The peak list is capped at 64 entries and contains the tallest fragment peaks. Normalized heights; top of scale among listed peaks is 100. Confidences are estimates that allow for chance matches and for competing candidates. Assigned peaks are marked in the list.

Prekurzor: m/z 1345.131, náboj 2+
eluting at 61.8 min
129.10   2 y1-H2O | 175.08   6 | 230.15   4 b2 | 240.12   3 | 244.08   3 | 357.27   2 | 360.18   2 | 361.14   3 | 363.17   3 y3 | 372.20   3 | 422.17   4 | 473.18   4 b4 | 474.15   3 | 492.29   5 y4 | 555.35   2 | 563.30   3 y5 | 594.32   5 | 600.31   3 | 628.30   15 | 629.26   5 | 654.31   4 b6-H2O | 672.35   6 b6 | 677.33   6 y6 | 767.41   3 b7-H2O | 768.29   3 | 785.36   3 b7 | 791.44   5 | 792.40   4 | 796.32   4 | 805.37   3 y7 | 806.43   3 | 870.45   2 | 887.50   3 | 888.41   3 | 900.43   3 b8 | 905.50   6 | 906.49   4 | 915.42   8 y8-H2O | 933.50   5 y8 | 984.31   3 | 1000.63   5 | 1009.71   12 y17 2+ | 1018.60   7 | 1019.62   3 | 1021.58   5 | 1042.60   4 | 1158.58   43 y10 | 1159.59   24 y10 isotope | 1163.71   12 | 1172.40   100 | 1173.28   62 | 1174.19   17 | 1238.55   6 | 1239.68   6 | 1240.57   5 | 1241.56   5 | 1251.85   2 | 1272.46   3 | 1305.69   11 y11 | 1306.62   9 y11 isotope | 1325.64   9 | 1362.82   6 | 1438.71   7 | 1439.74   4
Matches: {"TQQDQALDQDQLFPQQQNAELCK": "confident"}
Modifications: none
Theoretical neutral mass: 2688.2450 Da
Matched intensity: 30%
Cleavages seen: 13 of 22
Protein: Mcf.2 transforming sequence (Mcf2, Q8BLE2)
Taxon: Mus musculus
Observed mass: 2688.247 Da
Order taken from the database: T1-Q2, Q3-D4, Q5-A6, Q9-L12, P14-Q15, L21-K23

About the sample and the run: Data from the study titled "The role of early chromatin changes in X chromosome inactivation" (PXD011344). Origin (species): Mus musculus. Recorded for this sample: strain: TX1072 female embryonic stem cell line or derived clone; material: embryonic stem cell nuclear extract; extract: anti-FLAG immunoprecipitation, on-bead digest. Digest: trypsin. Fragmentation was carried out by HCD, with Orbitrap Fusion as the instrument. The fragment scans are low resolution (about ±0.5 m/z).